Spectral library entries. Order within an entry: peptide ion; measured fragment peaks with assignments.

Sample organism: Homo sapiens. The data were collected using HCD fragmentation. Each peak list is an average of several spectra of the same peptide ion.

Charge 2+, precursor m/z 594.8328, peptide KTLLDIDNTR
(120.080 m/z, 0.086)
(129.102 m/z, 1.000)
(130.086 m/z, 0.043)
(136.075 m/z, 0.164)
(147.112 m/z, 0.056)
(151.086 m/z, 0.065)
(158.092 m/z, 0.044) = y1-NH3
(175.119 m/z, 0.261) = y1
(187.143 m/z, 0.114) = internal-TL-CO
(197.164 m/z, 0.107)
(199.180 m/z, 0.087)
(212.139 m/z, 0.044) = b2-H2O
(213.123 m/z, 0.023) = b2-NH3
(215.139 m/z, 0.092) = internal-TL
(230.150 m/z, 0.070) = b2
(281.196 m/z, 0.027)
(299.208 m/z, 0.026)
(355.070 m/z, 0.044)
(373.184 m/z, 0.032) = y3-NH3
(390.209 m/z, 0.447) = y3
(505.238 m/z, 0.133) = y4
(618.320 m/z, 0.605) = y5
(733.347 m/z, 0.567) = y6
(846.431 m/z, 0.488) = y7
(959.514 m/z, 0.632) = y8
(1042.551 m/z, 0.055) = y9-H2O
(1060.562 m/z, 0.571) = y9
Confidence: secure, 99%

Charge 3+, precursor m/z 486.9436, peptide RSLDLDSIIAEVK
(102.055 m/z, 0.019) = immonium E
(120.081 m/z, 0.037)
(129.102 m/z, 0.151) = y1-H2O
(130.086 m/z, 0.078) = y1-NH3
(136.075 m/z, 0.022)
(147.113 m/z, 0.209) = y1
(155.117 m/z, 0.023)
(156.077 m/z, 0.026)
(157.061 m/z, 0.022)
(157.133 m/z, 0.051) = internal-IA-CO
(167.045 m/z, 0.026)
(173.128 m/z, 0.201) = internal-SL-CO
(175.119 m/z, 0.026)
(183.113 m/z, 0.038) = internal-SL-H2O
(185.056 m/z, 0.027)
(185.128 m/z, 0.165) = internal-IA
(199.180 m/z, 0.045) = internal-II-CO
(201.087 m/z, 0.117) = internal-AE
(201.123 m/z, 0.134) = internal-SL
(215.139 m/z, 0.140)
(227.175 m/z, 0.030) = internal-II
(228.171 m/z, 0.034) = y2-H2O
(229.118 m/z, 0.079) = internal-LD
(243.134 m/z, 0.186)
(246.181 m/z, 0.414) = y2
(270.144 m/z, 0.037)
(280.176 m/z, 0.049) = y5++
(298.139 m/z, 0.041)
(300.155 m/z, 0.045) = internal-AEV
(314.171 m/z, 0.289) = internal-IAE
(314.207 m/z, 0.020) = internal-SII
(357.215 m/z, 0.161) = y3-H2O
(375.224 m/z, 0.096) = y3
(384.704 m/z, 0.034)
(385.197 m/z, 0.029) = b7-H2O++
(385.245 m/z, 0.069) = internal-SIIA
(400.267 m/z, 0.040)
(402.245 m/z, 0.021)
(413.240 m/z, 0.071) = internal-IAEV
(418.735 m/z, 0.029)
(427.740 m/z, 0.118)
(446.260 m/z, 0.577) = y4
(455.226 m/z, 0.042) = b4-NH3
(472.251 m/z, 0.982) = b4
(531.288 m/z, 0.024)
(559.345 m/z, 1.000) = y5
(585.335 m/z, 0.381) = b5
(602.362 m/z, 0.083)
(618.321 m/z, 0.174)
(628.377 m/z, 0.033)
(672.428 m/z, 0.128) = y6
(683.340 m/z, 0.041) = b6-NH3
(700.362 m/z, 0.684) = b6
(731.404 m/z, 0.268)
(759.397 m/z, 0.030) = a7
(759.459 m/z, 0.153) = y7
(769.383 m/z, 0.469) = b7-H2O
(787.393 m/z, 0.630) = b7
(854.472 m/z, 0.058)
(860.446 m/z, 0.084)
(872.484 m/z, 0.111) = a8
(874.488 m/z, 0.073) = y8
(882.467 m/z, 0.080) = b8-H2O
(900.478 m/z, 0.172) = b8
Confidence: secure, 99%

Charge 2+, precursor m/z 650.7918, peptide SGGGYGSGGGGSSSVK
(110.071 m/z, 0.086)
(117.066 m/z, 0.037) = a2
(129.102 m/z, 0.041) = y1-H2O
(130.086 m/z, 0.040) = y1-NH3
(136.076 m/z, 0.396) = immonium Y
(145.061 m/z, 0.119) = b2
(147.113 m/z, 0.089) = y1
(157.061 m/z, 0.036)
(175.119 m/z, 0.034)
(178.248 m/z, 0.054)
(184.072 m/z, 0.059) = b3-H2O
(193.097 m/z, 0.110) = internal-GY-CO
(202.082 m/z, 0.102) = b3
(214.082 m/z, 0.069)
(221.092 m/z, 0.058) = internal-GY
(231.109 m/z, 0.062) = a4
(235.108 m/z, 0.037)
(241.093 m/z, 0.078) = b4-H2O
(246.181 m/z, 0.039) = y2
(259.104 m/z, 0.269) = b4
(263.103 m/z, 0.122)
(271.104 m/z, 0.035)
(278.114 m/z, 0.039) = internal-GGY
(298.115 m/z, 0.034)
(307.140 m/z, 0.098)
(320.124 m/z, 0.100)
(333.213 m/z, 0.079) = y3
(335.135 m/z, 0.031) = internal-GGGY
(353.129 m/z, 0.032)
(355.070 m/z, 0.031)
(359.029 m/z, 0.096)
(359.135 m/z, 0.049)
(376.162 m/z, 0.051)
(377.146 m/z, 0.126)
(394.172 m/z, 0.363) = a5
(404.157 m/z, 0.083) = b5-H2O
(420.245 m/z, 0.081) = y4
(422.167 m/z, 0.083) = b5
(431.207 m/z, 0.039) = y11-H2O++
(433.183 m/z, 0.034)
(451.194 m/z, 0.051)
(460.180 m/z, 0.032)
(461.178 m/z, 0.097) = b6-H2O
(507.278 m/z, 0.046) = y5
(530.200 m/z, 0.030)
(533.214 m/z, 0.098)
(543.289 m/z, 0.111)
(548.211 m/z, 0.042) = b7-H2O
(564.299 m/z, 0.058) = y6
(601.744 m/z, 0.090)
(621.321 m/z, 0.098) = y7
(630.321 m/z, 0.064)
(641.787 m/z, 0.042) = prec-H2O++
(678.342 m/z, 0.182) = y8
(735.364 m/z, 0.471) = y9
(804.385 m/z, 0.035) = y10-H2O
(822.395 m/z, 0.382) = y10
(843.395 m/z, 0.035)
(861.406 m/z, 0.133) = y11-H2O
(879.417 m/z, 1.000) = y11
(1042.480 m/z, 0.127) = y12
(1099.500 m/z, 0.045) = y13
(1103.507 m/z, 0.030)
(1104.506 m/z, 0.033)
Confidence: secure, 99%